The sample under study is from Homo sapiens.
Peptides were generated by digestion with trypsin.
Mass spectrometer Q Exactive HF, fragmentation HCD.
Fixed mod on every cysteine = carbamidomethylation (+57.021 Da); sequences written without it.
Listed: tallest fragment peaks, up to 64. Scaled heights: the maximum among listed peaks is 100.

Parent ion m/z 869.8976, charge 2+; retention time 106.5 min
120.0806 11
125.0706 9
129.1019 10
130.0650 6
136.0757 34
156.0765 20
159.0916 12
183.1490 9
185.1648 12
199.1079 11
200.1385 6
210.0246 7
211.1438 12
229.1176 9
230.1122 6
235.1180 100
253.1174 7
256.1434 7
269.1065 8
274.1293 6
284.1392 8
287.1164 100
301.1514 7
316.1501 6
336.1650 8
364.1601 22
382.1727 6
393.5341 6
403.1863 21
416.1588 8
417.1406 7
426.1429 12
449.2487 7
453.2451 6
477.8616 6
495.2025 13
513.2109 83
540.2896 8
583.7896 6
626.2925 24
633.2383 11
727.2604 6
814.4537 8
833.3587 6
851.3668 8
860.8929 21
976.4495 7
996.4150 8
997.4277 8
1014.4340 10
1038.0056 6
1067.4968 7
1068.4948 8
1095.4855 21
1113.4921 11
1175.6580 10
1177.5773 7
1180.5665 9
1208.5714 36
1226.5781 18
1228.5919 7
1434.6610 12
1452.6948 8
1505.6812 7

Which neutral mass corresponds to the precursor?
M = (m/z − 1.00728) × 2 = 1737.781 Da.

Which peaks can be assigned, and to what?
287.1164: y2
416.1588: y3
513.2109: y4
626.2925: y5
235.1180: b2
851.3668: b7
1014.4340: b8
1113.4921: b9
1226.5781: b10
269.1065: y2-H2O
495.2025: y4-H2O
403.1863: b3-H2O
633.2383: b5-H2O
833.3587: b7-H2O
996.4150: b8-H2O
1095.4855: b9-H2O
1208.5714: b10-H2O
1434.6610: b12-H2O
860.8929: prec-H2O(2+)
183.1490: LP-CO internal
211.1438: LP internal
229.1176: DI internal
256.1434: PW-CO internal
284.1392: PW internal
316.1501: DIS internal
364.1601: PEH internal
417.1406: WDD internal
136.0757: imm Y
159.0916: imm W

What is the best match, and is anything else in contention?
HPWDDISYVLPEHM (prob. 0.99)

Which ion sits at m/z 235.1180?
Peak m/z 235.1180 -> b2: the first 2 residues (HP), charge 1+.

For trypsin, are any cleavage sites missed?
No site was missed.

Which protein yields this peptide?
ATP-citrate synthase (ACLY, P53396), residues 1086 to 1099.